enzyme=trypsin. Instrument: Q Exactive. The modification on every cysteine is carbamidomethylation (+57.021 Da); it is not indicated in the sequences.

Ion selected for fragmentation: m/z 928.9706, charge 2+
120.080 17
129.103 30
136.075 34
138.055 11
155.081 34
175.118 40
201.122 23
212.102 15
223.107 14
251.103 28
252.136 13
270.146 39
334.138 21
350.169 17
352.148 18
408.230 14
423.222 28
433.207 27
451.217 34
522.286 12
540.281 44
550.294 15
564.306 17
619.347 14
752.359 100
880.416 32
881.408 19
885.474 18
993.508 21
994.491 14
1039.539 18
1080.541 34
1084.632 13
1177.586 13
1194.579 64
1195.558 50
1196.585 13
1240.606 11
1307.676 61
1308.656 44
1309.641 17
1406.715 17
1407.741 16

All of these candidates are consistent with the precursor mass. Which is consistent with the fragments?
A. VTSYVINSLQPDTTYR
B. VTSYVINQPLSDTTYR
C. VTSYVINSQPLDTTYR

VTSYVINSLQPDTTYR, option A. How many b and y ions match? 12 for A, 9 for B and 10 for C.

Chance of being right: 99%
Peaks accounted for:
* 752.359 = y6
* 1194.579 = y10
* 1307.676 = y11
* 540.281 = y4
* 175.118 = y1
* 270.146 = b3-H2O
* 136.075 = imm. Y
* 451.217 = b4
* 1080.541 = y9
* 880.416 = y7
* 423.222 = a4
* 251.103 = int SY
* 433.207 = b4-H2O
* 201.122 = b2
* 334.138 = int TSY-H2O
* 993.508 = y8
* 352.148 = int TSY
* 350.169 = int SYV
* 1406.715 = y12
* 550.294 = b5
* 223.107 = int SY-CO